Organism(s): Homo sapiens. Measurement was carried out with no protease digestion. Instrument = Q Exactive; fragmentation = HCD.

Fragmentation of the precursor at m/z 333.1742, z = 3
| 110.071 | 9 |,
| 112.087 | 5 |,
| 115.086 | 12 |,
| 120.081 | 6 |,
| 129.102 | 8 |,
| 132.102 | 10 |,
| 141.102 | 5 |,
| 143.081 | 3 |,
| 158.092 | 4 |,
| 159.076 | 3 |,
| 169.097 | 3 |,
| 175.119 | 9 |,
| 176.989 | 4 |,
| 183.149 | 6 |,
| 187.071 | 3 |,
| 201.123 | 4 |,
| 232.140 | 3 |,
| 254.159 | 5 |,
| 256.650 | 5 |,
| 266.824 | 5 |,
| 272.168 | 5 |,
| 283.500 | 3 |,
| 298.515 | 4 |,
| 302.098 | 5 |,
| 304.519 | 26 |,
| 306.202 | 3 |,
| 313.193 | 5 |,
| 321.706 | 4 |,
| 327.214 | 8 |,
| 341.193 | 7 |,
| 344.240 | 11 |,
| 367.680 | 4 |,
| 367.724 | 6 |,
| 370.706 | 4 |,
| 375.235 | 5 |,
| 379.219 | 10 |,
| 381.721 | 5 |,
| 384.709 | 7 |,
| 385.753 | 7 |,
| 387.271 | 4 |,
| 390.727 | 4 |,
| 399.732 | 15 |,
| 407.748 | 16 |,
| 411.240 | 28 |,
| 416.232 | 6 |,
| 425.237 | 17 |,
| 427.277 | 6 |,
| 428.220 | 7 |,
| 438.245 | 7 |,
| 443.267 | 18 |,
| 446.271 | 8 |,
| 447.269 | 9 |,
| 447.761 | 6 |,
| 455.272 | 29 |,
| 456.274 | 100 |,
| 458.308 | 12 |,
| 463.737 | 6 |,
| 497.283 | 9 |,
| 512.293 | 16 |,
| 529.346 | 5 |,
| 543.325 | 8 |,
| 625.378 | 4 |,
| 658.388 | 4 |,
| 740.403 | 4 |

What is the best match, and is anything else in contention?
AADDIHRSL
Certainty: very strong

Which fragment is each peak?
110.071 → immonium H
112.087 → immonium R-NH3
115.086 → a(2)
132.102 → y(1)
143.081 → b(2)
201.123 → y(2)-H2O
256.650 → y(4)(2+)
313.193 → y(5)(2+)
370.706 → y(6)(2+)
375.235 → y(3)
428.220 → y(7)(2+)
463.737 → y(8)(2+)
512.293 → y(4)
625.378 → y(5)
740.403 → y(6)

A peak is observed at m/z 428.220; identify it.
Ion y(7)(2+) is the peak at m/z 428.220: the last 7 residues (DDIHRSL), charge 2+.

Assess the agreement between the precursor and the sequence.
Referenced to the computed m/z of 333.1736, the error is +1.9 ppm.